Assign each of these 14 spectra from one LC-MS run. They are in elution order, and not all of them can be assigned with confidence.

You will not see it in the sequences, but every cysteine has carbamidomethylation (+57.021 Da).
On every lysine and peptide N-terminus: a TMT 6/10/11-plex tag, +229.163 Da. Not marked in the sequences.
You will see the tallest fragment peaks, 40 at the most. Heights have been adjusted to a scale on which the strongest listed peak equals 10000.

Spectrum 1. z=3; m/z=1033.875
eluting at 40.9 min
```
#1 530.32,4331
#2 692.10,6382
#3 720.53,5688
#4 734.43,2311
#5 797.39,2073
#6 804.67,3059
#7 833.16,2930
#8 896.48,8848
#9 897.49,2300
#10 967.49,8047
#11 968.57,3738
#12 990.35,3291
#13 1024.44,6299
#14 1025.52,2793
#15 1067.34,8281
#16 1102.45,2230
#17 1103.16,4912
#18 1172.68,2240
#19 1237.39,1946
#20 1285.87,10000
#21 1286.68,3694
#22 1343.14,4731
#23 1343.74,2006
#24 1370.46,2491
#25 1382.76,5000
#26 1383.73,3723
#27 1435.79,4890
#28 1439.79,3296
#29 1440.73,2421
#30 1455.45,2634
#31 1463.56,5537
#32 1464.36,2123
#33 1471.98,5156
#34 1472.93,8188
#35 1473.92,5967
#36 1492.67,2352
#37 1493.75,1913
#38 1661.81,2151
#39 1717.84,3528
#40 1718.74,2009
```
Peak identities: 1285.87 = y26 2+; 896.48 = b8; 1067.34 = y21 2+; 967.49 = b9; 692.10 = y11 2+; 1024.44 = b10; 720.53 = y12 2+; 1463.56 = b29 2+; 1382.76 = y11; 1435.79 = b15; 1343.14 = y28 2+; 530.32 = b4; 968.57 = b9 isotope; 1383.73 = y11 isotope; 1717.84 = b19; 1439.79 = y12; 990.35 = y19 2+; 804.67 = y14 2+; 833.16 = y15 2+; 1025.52 = b10 isotope; 1370.46 = b27 2+; 1440.73 = y12 isotope; 1492.67 = b16; 897.49 = b8 isotope; 1172.68 = y9; 1102.45 = y22 2+; 797.39 = b7; 1718.74 = b19 isotope; 1237.39 = y25 2+
Possible sequences:
- GEGGPP(ox)GVAGPP(ox)GGSGPAGPP(ox)GP(ox)QGVKGER (tentative, 60%)
- GEGGPP(ox)GVAGPP(ox)GGSGPAGP(ox)P(ox)GPQGVKGER (speculative, 5%)
The site of the modification is ambiguous.

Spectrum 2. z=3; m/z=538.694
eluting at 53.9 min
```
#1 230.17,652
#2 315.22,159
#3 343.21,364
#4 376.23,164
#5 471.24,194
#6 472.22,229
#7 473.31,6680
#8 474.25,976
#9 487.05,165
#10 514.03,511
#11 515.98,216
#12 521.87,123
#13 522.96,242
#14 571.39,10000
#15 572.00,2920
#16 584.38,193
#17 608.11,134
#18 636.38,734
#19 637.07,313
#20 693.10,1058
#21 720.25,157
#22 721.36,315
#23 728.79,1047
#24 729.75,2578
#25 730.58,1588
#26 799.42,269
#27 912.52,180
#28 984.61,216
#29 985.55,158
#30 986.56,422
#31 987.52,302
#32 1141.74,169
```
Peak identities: none
Possible sequences: no peptide assigned

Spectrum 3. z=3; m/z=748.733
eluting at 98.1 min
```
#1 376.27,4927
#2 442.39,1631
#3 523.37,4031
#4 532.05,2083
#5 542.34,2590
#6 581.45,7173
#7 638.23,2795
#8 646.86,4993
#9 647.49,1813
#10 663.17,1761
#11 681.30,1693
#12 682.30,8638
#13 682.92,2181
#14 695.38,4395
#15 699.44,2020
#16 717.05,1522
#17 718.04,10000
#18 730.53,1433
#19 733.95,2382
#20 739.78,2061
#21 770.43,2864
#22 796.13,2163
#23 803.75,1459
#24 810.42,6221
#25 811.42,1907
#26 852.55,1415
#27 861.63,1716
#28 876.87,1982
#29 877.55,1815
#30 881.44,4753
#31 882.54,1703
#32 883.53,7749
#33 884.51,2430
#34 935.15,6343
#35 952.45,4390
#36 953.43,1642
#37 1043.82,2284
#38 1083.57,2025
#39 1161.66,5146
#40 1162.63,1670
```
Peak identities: 718.04 = b11 2+; 682.30 = b10 2+; 883.53 = b6; 581.45 = b8 2+; 935.15 = b15 2+; 810.42 = y5; 1161.66 = b8; 646.86 = b9 2+; 376.27 = y1; 881.44 = y6; 695.38 = y4; 952.45 = y7; 523.37 = y2; 770.43 = b5; 542.34 = a3 or y8 2+; 884.51 = b6 isotope; 1083.57 = y8; 699.44 = b4; 811.42 = y5 isotope; 861.63 = b14 2+; 882.54 = y6 isotope; 681.30 = y10 2+; 1162.63 = b8 isotope; 953.43 = y7 isotope; 442.39 = b6 2+; 803.75 = b13 2+; 852.55 = b14-H2O 2+
Possible sequences:
- LNLEAIN(deam)YMAADGDFK (good, 90%)
Intensity explained: 80% | Bond coverage: 11 of 15 | From protein: Galectin-1 (LGALS1, P09382)

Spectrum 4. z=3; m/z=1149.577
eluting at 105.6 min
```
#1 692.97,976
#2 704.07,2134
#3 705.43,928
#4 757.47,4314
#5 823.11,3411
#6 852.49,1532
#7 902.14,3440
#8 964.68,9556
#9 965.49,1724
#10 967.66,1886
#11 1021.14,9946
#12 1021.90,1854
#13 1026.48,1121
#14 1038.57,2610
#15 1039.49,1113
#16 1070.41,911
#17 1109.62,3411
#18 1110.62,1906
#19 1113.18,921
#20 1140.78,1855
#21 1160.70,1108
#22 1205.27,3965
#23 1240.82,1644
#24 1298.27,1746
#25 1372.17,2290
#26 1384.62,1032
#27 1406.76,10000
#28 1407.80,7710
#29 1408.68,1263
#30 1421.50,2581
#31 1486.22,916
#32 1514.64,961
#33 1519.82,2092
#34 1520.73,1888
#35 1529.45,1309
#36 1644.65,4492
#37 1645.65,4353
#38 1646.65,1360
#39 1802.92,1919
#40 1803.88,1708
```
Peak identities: 1406.76 = y11; 1021.14 = b16 2+; 964.68 = b15 2+; 1407.80 = y11 isotope; 1644.65 = b12; 1645.65 = b12 isotope; 757.47 = b11 2+; 1205.27 = b20 2+; 902.14 = y15 2+; 823.11 = b12 2+; 1109.62 = y8; 1038.57 = y7; 1421.50 = b24 2+; 704.07 = y11 2+; 1519.82 = y12; 1802.92 = y15; 1110.62 = y8 isotope; 1520.73 = y12 isotope; 967.66 = y16 2+ or y6; 1298.27 = b22 2+; 1803.88 = y15 isotope; 1240.82 = b21 2+; 852.49 = y5; 1026.48 = b7; 1039.49 = y7 isotope; 1160.70 = b19-H2O 2+; 1384.62 = b10; 692.97 = b10 2+; 705.43 = y4; 1113.18 = b18 2+
Possible sequences:
- SHCIAEVENDEMPADLPSLAADFVE(me)SK (good, 85%)
Intensity explained: 87% | Bond coverage: 13 of 26 | From protein: Albumin (ALB, P02768)

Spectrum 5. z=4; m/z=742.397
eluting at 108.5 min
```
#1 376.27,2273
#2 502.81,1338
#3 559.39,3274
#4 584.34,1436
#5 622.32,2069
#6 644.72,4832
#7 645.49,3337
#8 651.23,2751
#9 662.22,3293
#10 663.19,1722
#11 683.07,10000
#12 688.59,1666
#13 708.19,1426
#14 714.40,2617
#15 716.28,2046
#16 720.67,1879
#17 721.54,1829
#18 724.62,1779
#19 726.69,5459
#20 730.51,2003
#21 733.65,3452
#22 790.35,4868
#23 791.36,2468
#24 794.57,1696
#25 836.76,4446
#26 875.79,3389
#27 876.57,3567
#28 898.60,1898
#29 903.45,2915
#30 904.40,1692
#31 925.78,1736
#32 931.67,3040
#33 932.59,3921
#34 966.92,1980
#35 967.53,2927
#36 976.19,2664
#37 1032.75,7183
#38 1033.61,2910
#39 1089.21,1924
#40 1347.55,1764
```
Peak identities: 1032.75 = b16 2+; 790.35 = y7; 644.72 = b9 2+; 932.59 = b14 2+; 875.79 = b13 2+; 662.22 = y6; 559.39 = b7 2+; 903.45 = y8; 976.19 = b15 2+; 791.36 = y7 isotope; 966.92 = b15-H2O 2+; 1089.21 = b17 2+; 1347.55 = b22 2+; 925.78 = y17 2+; 663.19 = y6 isotope; 794.57 = b12 2+; 904.40 = y8 isotope; 502.81 = b6 2+
Possible sequences:
- RN(deam)DFQLIGIQDGYLSLLQDSGEVR (fair, 70%)
- RNDFQ(deam)LIGIQDGYLSLLQDSGEVR (speculative, 20%)
The site of the modification is ambiguous.
From protein: Eukaryotic translation initiation factor 5A-1 (EIF5A, P63241)

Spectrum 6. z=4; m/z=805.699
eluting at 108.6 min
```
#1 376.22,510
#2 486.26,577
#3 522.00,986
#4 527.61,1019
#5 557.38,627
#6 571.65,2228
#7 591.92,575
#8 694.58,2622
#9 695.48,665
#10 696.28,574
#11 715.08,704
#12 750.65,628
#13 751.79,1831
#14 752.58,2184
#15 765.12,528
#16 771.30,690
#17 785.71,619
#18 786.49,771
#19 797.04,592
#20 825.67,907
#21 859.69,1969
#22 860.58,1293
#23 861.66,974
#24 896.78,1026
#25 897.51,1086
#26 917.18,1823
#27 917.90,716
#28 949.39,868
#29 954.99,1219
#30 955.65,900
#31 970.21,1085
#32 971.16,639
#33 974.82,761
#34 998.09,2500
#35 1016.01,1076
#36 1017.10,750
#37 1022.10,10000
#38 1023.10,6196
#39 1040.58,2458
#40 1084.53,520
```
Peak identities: 694.58 = b8 2+; 571.65 = b6 2+; 859.69 = y10 2+; 751.79 = b9 2+; 917.18 = y11 2+; 970.21 = b13 2+; 896.78 = b12 2+; 527.61 = y4 2+; 522.00 = b5 2+; 825.67 = b10 2+; 974.82 = y12 2+; 715.08 = y7 2+; 486.26 = b4 2+; 591.92 = y5 2+; 376.22 = y1
Possible sequences:
- E(me)QLKAVMDDFAAFVEKCCK (good, 85%)
Intensity explained: 32% | Bond coverage: 12 of 18 | From protein: Albumin (ALB, P02768)

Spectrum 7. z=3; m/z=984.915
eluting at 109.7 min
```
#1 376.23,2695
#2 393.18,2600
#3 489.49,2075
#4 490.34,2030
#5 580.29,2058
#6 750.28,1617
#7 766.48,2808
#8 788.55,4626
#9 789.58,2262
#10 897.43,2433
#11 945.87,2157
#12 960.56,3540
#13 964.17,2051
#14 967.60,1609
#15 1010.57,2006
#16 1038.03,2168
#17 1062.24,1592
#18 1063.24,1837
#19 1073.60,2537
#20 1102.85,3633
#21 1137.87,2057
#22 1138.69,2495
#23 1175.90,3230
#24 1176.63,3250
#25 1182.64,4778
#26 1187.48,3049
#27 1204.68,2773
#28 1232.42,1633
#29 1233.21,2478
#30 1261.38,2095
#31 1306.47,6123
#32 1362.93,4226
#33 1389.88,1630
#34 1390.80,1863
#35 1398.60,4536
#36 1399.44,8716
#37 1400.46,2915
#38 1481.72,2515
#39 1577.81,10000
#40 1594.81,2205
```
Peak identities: 1175.90 = y18 2+; 1187.48 = b18 2+; 376.23 = y1; 1038.03 = b15 2+; 945.87 = b13 2+ or y13-H2O 2+; 580.29 = y3; 1137.87 = b17 2+; 1232.42 = y19 2+; 1389.88 = b11; 750.28 = y5; 1062.24 = y15 2+
Possible sequences:
- LFIGGLNTETNE(me)KALEAVFGK (tentative, 45%)
- LFIGGLNTE(me)TNEKALEAVFGK (tentative, 40%)
The site of the modification is ambiguous.
From protein: RNA-binding motif protein, X chromosome (RBMX, P38159)

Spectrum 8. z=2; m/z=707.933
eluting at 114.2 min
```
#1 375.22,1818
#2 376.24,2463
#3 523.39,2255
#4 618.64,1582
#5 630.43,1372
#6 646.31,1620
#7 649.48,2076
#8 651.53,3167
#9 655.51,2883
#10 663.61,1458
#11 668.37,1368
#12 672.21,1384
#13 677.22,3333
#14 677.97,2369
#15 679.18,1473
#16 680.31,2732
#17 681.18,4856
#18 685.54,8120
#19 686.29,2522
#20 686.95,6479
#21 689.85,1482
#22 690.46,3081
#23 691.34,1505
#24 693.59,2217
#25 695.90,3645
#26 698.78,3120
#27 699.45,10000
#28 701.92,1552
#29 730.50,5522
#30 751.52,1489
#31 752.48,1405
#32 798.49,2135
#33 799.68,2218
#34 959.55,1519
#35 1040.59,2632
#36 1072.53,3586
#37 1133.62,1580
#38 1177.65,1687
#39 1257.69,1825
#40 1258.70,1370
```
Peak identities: 685.54 = b4; 730.50 = y6; 1072.53 = y9; 698.78 = precursor-H2O 2+; 1040.59 = b7; 798.49 = b5; 375.22 = y3; 959.55 = y8; 668.37 = b4-NH3
Possible sequences:
- IINDLLQ(deam)SLR (firm, 98%)
Intensity explained: 27% | Bond coverage: 5 of 9 | From protein: Far upstream element-binding protein 2 (KHSRP, Q92945)

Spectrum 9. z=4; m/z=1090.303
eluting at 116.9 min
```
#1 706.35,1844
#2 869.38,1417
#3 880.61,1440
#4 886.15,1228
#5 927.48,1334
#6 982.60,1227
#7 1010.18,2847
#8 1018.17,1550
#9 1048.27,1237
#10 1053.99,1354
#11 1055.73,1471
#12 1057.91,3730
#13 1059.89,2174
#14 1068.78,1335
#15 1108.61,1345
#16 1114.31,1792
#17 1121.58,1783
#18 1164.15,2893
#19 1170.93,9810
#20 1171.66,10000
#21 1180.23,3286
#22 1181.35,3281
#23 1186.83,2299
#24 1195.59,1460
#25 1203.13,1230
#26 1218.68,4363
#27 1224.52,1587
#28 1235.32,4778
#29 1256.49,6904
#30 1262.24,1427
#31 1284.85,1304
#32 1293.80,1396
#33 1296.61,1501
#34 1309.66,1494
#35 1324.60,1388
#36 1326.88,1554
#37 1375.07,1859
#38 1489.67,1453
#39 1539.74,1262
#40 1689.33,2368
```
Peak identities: 1171.66 = y29 3+; 1170.93 = b19 2+; 1057.91 = b17 2+; 706.35 = y4; 869.38 = y5; 1539.74 = b11 or y25 2+; 982.60 = y6
Possible sequences:
- NM(ox)QEPIALHEMDTSN(deam)GVLLPFYDPDTSIIYLCGK picked at isotope +1 (fair, 65%)
- N(deam)M(ox)QEPIALHEMDTSNGVLLPFYDPDTSIIYLCGK picked at isotope +1 (speculative, 5%)

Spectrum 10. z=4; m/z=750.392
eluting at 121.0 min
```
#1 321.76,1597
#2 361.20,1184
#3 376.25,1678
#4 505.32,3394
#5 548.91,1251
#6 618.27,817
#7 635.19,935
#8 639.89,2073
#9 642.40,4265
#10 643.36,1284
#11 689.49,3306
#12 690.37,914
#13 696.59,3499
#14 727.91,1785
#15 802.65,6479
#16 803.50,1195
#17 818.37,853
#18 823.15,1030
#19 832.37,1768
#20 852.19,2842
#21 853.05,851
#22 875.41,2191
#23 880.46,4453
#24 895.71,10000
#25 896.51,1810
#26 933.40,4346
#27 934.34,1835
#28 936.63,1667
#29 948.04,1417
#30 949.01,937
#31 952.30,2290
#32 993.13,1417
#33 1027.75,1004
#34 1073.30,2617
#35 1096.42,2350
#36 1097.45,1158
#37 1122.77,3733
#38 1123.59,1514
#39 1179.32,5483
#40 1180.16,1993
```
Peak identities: none
Possible sequences: unassigned

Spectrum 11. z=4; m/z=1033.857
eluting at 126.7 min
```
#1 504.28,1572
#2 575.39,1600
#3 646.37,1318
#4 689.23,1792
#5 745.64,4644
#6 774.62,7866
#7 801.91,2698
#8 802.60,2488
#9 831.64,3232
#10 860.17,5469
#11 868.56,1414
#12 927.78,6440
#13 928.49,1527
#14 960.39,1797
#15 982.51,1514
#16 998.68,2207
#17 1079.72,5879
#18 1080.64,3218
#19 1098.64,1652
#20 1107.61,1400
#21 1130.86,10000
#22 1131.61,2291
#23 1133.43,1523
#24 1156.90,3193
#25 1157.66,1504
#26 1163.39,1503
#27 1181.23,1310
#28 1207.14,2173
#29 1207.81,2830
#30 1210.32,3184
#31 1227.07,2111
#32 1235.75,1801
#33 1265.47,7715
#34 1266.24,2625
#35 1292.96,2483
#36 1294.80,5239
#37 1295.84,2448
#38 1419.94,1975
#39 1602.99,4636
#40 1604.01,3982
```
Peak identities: none
Possible sequences: no confident match

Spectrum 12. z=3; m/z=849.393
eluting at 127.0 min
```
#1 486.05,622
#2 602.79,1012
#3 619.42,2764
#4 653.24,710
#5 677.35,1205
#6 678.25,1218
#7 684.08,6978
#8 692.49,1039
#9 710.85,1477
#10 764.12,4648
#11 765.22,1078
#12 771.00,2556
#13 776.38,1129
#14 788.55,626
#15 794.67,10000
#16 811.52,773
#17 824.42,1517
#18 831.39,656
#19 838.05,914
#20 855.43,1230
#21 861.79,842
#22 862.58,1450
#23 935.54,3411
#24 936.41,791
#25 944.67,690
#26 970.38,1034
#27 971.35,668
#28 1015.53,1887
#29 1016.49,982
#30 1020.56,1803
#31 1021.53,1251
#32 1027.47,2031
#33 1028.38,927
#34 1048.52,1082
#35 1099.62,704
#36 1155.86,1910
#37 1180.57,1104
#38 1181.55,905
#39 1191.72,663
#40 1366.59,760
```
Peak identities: 684.08 = b9 2+; 764.12 = b10 2+; 935.54 = b13 2+; 619.42 = b8 2+ or a3; 1027.47 = b6; 1155.86 = b17 2+; 1020.56 = y9; 824.42 = y7; 1021.53 = y9 isotope; 677.35 = y6; 1180.57 = y10; 970.38 = b5; 1028.38 = b6 isotope; 1181.55 = y10 isotope; 861.79 = b12 2+; 1366.59 = b9; 971.35 = b5 isotope
Possible sequences:
- CPCCYGPLECPVFPTELAF (good, 90%)
Intensity explained: 50% | Bond coverage: 7 of 18 | From protein: Collagen alpha-3(VI) chain (COL6A3, P12111)

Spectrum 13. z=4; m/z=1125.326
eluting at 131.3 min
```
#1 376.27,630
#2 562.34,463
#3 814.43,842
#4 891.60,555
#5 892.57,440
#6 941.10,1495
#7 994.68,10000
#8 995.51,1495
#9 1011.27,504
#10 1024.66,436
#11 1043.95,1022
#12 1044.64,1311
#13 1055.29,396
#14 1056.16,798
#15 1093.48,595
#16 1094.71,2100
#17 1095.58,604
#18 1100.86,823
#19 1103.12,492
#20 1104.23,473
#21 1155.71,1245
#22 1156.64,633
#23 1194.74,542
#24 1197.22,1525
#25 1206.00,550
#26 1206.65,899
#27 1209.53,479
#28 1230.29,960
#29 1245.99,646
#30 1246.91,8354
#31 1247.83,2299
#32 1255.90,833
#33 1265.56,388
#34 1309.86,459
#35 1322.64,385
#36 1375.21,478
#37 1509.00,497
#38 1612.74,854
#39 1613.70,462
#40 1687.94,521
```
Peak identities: 994.68 = y14 2+; 1246.91 = b23-H2O 2+; 1094.71 = y16 2+; 1197.22 = b22-H2O 2+; 941.10 = b16 2+; 1155.71 = b21 2+; 1043.95 = y15 2+; 1230.29 = y19 2+; 814.43 = b6; 1255.90 = b23 2+; 376.27 = y1; 891.60 = b15 2+; 1206.00 = b22 2+; 1194.74 = y18 2+; 1011.27 = b18-H2O 2+; 1024.66 = b8; 1265.56 = y20 2+
Possible sequences:
- LDLN(deam)GAPLCGPLCVAVSAAEATVPSEPIWEEQQCEVK picked at isotope +1 (good, 90%)
Intensity explained: 66% | Bond coverage: 11 of 36 | From protein: Thrombomodulin (THBD, P07204)

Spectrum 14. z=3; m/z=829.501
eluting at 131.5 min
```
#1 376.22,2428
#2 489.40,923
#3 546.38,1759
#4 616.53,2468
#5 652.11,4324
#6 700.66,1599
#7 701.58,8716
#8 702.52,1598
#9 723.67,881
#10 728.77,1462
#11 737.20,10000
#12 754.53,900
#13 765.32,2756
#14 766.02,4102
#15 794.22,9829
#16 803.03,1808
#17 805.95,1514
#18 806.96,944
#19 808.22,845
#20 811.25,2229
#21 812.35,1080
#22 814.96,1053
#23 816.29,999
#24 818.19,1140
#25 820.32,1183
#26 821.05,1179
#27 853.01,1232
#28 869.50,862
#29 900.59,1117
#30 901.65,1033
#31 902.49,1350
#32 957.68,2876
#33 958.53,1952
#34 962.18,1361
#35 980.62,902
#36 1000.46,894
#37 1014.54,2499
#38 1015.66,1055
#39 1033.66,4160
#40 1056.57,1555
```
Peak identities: 737.20 = b12 2+; 794.22 = b14 2+; 701.58 = b11 2+; 652.11 = b10 2+; 957.68 = y8; 765.32 = b13 2+; 1014.54 = y9; 376.22 = y1; 546.38 = y3; 1056.57 = b20 2+; 962.18 = b18-H2O 2+; 902.49 = y17 2+; 900.59 = y7; 1015.66 = y9 isotope; 489.40 = y2
Possible sequences:
- LVQ(deam)IEYALAAVAGGAPSVGIK (tentative, 60%)

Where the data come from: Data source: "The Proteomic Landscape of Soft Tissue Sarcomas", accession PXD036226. The sample derives from Homo sapiens. Sample conditions: material: formalin-fixed paraffin-embedded tumour tissue; clinical group: soft tissue sarcoma; mixed: 10 sarcoma patient samples plus pooled reference; fraction: high-pH fraction 04. The digest was prepared with trypsin. The instrument in this experiment was Orbitrap Fusion Lumos; ions were fragmented by CID. The fragment scans are low resolution (about ±0.5 m/z).